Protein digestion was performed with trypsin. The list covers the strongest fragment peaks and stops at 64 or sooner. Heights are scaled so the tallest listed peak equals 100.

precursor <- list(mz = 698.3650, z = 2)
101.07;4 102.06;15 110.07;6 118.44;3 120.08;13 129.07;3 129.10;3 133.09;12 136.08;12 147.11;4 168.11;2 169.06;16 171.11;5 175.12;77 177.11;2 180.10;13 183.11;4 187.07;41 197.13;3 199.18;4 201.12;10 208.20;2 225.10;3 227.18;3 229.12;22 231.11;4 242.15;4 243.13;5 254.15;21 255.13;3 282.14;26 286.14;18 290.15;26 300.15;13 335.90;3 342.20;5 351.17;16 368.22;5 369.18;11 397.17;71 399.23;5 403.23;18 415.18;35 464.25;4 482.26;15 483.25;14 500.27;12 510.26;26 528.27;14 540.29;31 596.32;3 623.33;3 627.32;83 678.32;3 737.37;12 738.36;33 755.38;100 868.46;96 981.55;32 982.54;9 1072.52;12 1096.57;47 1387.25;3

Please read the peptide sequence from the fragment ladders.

The uncharged mass of the precursor at m/z 698.3650 (2+) is 1394.715 Da.

Beginning at water plus a proton (19.018), read the y ions from the C-terminus:
y1 175.12: +156.10 = R
y2 290.15: +115.03 = D
y3 403.23: +113.08 = L/I
y4 540.29: +137.06 = H
y5 627.32: +87.03 = S
y6 755.38: +128.06 = Q
y7 868.46: +113.08 = L/I
y8 981.55: +113.09 = L/I
y9 1096.57: +115.02 = D
From the last y ion up to MH+: 299.15 = possibly L/I + W (order not shown)

b ladder, starting at 1.007 for a proton, read from the N-terminus:
b 187.07: +186.06 = possibly W, or A + D, or E + G (order not shown)
b 300.15: +113.08 = L/I
b 415.18: +115.03 = D
b 528.27: +113.09 = L/I

The steps fix [gap 186.06]LDLLQSHLDR, where a mass stands for residues that they leave open. Read L as L or I.

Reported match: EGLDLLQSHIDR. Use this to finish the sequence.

- EG: calculated 186.064, observed 186.06
The peptide's calculated mass is 1394.715 Da.

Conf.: very strong
What each peak is:
mz,ion
755.38,y6+
868.46,y7+
627.32,y5+
175.12,y1+
397.17,b4-H2O+
1096.57,y9+
187.07,b2+
415.18,b4+
738.36,y6-NH3+
981.55,y8+
540.29,y4+
510.26,b5-H2O+
282.14,b3-H2O+
290.15,y2+
229.12,LD internal
403.23,y3+
286.14,GLD internal
169.06,b2-H2O+
102.06,a1+
528.27,b5+
300.15,b3+
737.37,y6-H2O+
500.27,a5+
201.12,LD-CO internal
110.07,imm(H)
342.20,LDL internal
171.11,GL internal
399.23,GLDL internal
199.18,LL-CO internal
242.15,LQ internal
101.07,imm(Q)
596.32,y10-H2O++
227.18,LL internal
225.10,SH internal